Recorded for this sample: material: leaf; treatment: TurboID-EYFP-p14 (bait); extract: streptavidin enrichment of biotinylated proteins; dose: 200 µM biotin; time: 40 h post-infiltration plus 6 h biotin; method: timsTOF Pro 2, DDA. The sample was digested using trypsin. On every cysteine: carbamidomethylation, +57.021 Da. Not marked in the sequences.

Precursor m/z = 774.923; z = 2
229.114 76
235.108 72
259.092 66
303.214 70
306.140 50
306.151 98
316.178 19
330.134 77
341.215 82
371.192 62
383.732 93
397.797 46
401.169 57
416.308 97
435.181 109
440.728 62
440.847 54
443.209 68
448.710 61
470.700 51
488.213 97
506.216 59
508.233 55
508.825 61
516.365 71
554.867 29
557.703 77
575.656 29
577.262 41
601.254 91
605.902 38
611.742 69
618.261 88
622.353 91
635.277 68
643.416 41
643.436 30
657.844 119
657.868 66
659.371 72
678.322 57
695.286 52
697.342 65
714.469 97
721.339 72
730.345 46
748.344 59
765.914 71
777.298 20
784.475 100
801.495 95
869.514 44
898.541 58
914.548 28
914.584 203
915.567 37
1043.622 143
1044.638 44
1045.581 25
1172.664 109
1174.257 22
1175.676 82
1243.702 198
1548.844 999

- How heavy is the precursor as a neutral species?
  That works out to 1547.831 Da: (m/z − 1.00728) × 2.

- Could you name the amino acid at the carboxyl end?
  The residue is lysine (K).

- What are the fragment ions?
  {"y2 +RK": 303.214, "y5 +QVL": 643.416, "y6 +A": 714.469, "y7 +S": 801.495, "y8 +I": 914.584, "y9 +E": 1043.622, "y10 +E": 1172.664, "y11 +A": 1243.702, "y11²⁺": 622.353, "y12²⁺ +A": 657.868, "b2 +SF": 235.108, "b3 +A": 306.140, "b5 +AE": 506.216, "b6 +E": 635.277, "b7 +I": 748.344, "y7-NH3": 784.475, "b5-H2O": 488.213, "b7-H2O": 730.345, "parent-H2O²⁺": 765.914, "parent": 1548.844, "internal AAEE": 401.169}

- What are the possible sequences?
  - SFAAEEISAQVLRK (0.99)

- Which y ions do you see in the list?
  y2, y5, y6, y7, y8, y9, y10, y11 and y12.

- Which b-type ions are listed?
  b2, b3, b5, b6 and b7.